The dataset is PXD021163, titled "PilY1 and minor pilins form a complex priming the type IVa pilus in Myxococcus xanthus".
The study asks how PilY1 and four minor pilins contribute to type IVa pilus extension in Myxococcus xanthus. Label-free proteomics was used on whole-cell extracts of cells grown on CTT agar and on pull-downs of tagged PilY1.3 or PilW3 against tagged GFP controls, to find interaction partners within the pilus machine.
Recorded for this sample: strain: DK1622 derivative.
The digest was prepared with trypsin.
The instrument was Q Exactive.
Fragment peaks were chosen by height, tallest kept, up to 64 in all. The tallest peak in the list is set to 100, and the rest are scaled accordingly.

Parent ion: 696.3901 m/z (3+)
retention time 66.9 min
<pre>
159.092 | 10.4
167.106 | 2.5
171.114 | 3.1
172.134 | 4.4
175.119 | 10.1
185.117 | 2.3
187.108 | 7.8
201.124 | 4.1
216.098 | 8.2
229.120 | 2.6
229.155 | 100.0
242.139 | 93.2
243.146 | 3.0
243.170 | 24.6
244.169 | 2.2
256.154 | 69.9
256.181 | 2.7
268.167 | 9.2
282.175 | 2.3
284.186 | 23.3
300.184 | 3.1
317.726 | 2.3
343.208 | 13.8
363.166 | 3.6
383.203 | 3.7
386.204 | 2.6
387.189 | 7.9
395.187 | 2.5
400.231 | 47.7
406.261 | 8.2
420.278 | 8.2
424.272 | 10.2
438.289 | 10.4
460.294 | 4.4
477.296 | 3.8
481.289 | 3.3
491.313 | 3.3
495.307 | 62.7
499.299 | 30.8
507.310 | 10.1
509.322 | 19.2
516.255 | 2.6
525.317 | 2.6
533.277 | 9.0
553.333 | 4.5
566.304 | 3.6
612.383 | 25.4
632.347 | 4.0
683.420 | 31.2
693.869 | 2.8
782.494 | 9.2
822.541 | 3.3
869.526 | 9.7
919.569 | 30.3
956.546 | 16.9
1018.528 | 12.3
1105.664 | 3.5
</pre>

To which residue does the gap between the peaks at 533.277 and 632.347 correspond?
The interval measures 99.070 and matches valine (V), residue mass 99.068.

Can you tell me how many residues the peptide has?
Peptide length = 21 residues.

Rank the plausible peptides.
AVSQFVSLADISSVALVGPAR
Reliability: 99%

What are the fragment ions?
y(4) at 400.231; y(7) at 683.420; y(5) at 499.299; y(6) at 612.383; y(10) at 956.546; y(3) at 343.208; b(10) at 1018.528; y(1) at 175.119; y(9) at 869.526; y(8) at 782.494; b(5) at 533.277; int. SLAD at 387.189; b(6) at 632.347; y(4)-NH3 at 383.203; int. SQF at 363.166; b(2) at 171.114; b(4) at 386.204; b(5)-NH3 at 516.255

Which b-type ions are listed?
b2, b4, b5, b6 and b10.

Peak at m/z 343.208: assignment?
At m/z 343.208: y(3), corresponding to the last 3 residues (PAR), charge 1+.